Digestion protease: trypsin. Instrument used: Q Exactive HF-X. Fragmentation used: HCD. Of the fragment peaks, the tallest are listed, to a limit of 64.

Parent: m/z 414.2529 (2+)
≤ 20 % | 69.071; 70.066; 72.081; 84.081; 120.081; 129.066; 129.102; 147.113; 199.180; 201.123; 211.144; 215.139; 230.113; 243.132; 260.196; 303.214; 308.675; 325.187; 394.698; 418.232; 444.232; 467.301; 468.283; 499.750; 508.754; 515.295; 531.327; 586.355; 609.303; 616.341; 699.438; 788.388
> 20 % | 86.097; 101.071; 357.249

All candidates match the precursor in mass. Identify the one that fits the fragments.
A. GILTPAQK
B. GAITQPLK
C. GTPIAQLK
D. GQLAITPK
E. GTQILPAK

Pick B, GAITQPLK. Ion types: b and y; matched: 1 for A, 6 for B, 2 for C, 1 for D and 1 for E.

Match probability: 99%
Fragment matches: P immonium = 70.066; K-NH3 immonium = 84.081; L/I immonium = 86.097; a(2) = 101.071; b(2) = 129.066; y(1)-H2O = 129.102; y(1) = 147.113; internal PL = 211.144; internal IT = 215.139; internal TQ = 230.113; y(2) = 260.196; b(4)-H2O = 325.187; y(3) = 357.249; y(4)-H2O = 467.301; y(4)-NH3 = 468.283; y(5) = 586.355; y(6) = 699.438